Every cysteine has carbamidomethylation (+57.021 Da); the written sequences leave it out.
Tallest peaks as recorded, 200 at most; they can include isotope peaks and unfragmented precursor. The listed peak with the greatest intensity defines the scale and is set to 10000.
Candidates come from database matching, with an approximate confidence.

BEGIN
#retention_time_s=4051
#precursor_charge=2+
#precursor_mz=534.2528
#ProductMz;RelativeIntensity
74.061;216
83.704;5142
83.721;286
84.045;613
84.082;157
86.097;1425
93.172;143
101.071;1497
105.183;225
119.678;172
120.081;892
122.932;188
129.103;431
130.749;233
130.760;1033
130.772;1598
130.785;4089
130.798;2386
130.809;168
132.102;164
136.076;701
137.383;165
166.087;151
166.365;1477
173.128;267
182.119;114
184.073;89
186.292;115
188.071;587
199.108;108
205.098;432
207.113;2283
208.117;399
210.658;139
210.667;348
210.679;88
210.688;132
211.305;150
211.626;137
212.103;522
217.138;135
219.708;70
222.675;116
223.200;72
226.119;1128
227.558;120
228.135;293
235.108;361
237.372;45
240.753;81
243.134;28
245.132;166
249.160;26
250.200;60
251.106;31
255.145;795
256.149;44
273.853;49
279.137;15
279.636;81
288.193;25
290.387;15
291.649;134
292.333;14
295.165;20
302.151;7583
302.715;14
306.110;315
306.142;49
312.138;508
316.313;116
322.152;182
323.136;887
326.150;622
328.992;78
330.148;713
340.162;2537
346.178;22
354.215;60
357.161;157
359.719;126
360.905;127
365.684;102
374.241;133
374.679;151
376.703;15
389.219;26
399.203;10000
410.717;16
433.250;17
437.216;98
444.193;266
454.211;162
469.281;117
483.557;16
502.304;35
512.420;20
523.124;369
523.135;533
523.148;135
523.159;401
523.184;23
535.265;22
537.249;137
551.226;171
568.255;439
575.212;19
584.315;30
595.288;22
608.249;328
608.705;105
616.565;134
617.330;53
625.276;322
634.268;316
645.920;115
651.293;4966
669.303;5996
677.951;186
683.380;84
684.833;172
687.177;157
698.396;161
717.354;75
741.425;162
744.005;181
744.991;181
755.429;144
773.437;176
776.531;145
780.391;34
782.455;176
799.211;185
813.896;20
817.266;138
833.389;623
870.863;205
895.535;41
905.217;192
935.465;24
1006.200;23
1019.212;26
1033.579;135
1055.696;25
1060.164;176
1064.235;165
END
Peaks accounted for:
imm(T) 74.061
imm(Q-NH3) 84.045
imm(Q) 101.071
internal TP 199.108
y1+ 205.098
b2+ 212.103
internal PQ 226.119
y2+ 302.151
internal PMT-H2O 312.138
b3-H2O+ 322.152
b3-NH3+ 323.136
internal PMT 330.148
b3+ 340.162
internal QPM 357.161
y3+ 399.203
b4+ 437.216
internal PQPM 454.211
b5-NH3+ 551.226
b5+ 568.255
b6-H2O+ 651.293
b6+ 669.303
Peptide candidates:
- NPQPMTPPW 99%
Molecular formula: C49H70N12O13S | Monoisotopic mass: 1066.4906 Da | Intensity explained: 50% | Source protein: PAT complex subunit Asterix (WDR83OS, Q9Y284) | Location: 98-106 | Organism: Homo sapiens | Measured neutral mass: 1066.491 Da | Stretches of unproven order: N1-P2

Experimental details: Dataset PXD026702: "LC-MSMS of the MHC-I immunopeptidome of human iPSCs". Material from Homo sapiens was analysed. Note that the peptides were measured with no protease digestion. Spectra from Q Exactive HF.